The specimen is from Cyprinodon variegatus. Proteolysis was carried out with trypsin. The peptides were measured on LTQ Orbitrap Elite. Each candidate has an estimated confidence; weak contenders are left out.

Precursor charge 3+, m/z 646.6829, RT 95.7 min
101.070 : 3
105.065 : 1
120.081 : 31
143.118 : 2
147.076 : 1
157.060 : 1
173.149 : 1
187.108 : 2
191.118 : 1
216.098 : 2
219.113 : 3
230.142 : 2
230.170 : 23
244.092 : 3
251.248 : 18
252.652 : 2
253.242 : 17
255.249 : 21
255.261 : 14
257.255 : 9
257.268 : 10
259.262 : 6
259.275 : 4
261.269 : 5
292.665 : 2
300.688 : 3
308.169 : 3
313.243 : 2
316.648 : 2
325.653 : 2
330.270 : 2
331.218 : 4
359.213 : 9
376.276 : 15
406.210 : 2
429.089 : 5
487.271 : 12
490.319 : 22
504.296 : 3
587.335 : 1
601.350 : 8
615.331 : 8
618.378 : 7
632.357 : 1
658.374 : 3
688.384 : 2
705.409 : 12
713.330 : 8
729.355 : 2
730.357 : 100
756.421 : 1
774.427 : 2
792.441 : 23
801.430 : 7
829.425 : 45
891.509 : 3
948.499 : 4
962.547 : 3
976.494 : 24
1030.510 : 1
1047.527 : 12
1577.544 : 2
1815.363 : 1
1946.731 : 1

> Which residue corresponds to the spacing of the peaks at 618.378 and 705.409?
The distance between the peaks is 87.031, which fits the residue mass of serine (S), 87.032.

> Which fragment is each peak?
- y(1) +K(tmt), 376.276
- y(2) +N, 490.319
- y(3) +Q, 618.378
- y(4) +S, 705.409
- y(5) +S, 792.441
- y(6) +V, 891.509
- y(7) +A, 962.547
- b(1) +(tmt)-E, 359.213
- b(2) +Q, 487.271
- b(3) +Q, 615.331
- b(4) +D, 730.357
- b(5) +V, 829.425
- b(6) +F, 976.494
- b(7) +A, 1047.527
- y(3)-17, 601.350
- y(4)-17, 688.384
- y(5)-18, 774.427
- b(4)-17, 713.330
- b(7)-17, 1030.510
- a(1), 331.218
- a(3), 587.335
- a(5), 801.430
- a(6), 948.499
- int(VS), 187.108
- int(FA-28), 191.118
- int(SQ), 216.098
- int(FA), 219.113
- int(QD), 244.092
- imm(Q), 101.070
- imm(F), 120.081
- cleaved tag, 230.170

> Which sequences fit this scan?
(tmt)-EQQDVFAVSSQNK(tmt) (99%)

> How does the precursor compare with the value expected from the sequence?
The computed m/z is 646.6826; the error is therefore +0.4 ppm.

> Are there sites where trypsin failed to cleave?
Count: 0.

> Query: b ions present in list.
b1, b2, b3, b4, b5, b6 and b7.